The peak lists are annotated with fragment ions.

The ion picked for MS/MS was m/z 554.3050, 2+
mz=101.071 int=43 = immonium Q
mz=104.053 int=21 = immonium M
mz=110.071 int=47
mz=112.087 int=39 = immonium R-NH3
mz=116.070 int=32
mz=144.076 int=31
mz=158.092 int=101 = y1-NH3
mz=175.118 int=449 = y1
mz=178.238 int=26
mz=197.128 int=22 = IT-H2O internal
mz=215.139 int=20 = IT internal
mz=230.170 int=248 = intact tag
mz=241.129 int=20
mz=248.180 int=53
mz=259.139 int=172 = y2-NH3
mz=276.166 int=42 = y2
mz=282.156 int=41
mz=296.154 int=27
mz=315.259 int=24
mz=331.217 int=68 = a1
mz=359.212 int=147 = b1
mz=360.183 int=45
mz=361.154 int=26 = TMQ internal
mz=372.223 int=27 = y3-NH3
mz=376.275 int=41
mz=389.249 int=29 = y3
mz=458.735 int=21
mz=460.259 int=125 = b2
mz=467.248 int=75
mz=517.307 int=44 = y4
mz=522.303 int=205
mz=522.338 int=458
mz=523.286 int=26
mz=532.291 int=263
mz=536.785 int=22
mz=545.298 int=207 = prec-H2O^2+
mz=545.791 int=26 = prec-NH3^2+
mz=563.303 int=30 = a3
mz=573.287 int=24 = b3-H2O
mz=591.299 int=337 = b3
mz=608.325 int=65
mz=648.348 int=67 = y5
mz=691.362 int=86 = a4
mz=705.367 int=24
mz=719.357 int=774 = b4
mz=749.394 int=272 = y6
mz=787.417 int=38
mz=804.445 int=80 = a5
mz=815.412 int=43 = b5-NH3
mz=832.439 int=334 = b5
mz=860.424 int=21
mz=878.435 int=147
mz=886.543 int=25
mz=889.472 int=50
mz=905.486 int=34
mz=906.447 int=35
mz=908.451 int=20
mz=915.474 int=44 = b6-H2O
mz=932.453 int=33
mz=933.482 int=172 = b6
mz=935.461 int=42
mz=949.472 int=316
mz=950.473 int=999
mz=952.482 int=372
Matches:
1. (tmt)-ETMQITR (99%)
Calculated monoisotopic mass: 1106.5957 Da; Error: -0.2 ppm; Explained intensity: 53%; Source protein: Dehydrogenase/reductase SDR family member 4 (LOC101098145, A0ABI7ZW35); Species: Felis catus; Residues whose order the peaks leave open: none

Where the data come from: Taxon: Felis catus. Conditions of this sample: material: kidney cortex. The digesting enzyme was trypsin. MS used: Orbitrap Fusion Lumos.